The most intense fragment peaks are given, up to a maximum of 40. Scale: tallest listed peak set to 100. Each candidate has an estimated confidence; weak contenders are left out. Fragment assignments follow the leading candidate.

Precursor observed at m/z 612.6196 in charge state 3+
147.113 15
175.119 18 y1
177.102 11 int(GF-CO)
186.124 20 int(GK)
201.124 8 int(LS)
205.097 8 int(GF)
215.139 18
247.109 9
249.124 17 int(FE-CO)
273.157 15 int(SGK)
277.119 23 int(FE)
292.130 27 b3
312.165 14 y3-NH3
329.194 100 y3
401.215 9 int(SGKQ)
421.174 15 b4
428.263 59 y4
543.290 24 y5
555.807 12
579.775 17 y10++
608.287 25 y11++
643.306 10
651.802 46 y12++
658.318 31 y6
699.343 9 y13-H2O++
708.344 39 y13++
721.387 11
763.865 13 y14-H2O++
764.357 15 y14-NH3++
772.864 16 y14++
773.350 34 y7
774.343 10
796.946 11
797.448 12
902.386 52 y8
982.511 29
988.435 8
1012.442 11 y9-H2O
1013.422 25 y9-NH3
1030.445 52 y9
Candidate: SGFELSGKQEDDDVPGR
Estimated confidence: confident, 99%
Other possibilities: none found
PTMs: none; Formula: C76H118N22O31; Intensity explained: 84%; Backbone bonds with an ion: 13 of 16; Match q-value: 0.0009; Neutral mass: 1834.837 Da; Residues the ladder does not order: S1-F3, P15-G16

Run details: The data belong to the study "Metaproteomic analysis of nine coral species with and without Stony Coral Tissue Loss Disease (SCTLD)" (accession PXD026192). Metaproteomic survey of the coral holobiont in nine reef-building coral species sampled as apparently healthy colonies or colonies with Stony Coral Tissue Loss Disease (SCTLD), to find molecular traits of disease progression shared across species. The runs here cover six species. Recorded for this sample: organism: Pseudodiploria strigosa; material: coral nubbin (tissue with skeleton). For digestion, trypsin was used. The peptides were measured on Orbitrap Fusion Lumos.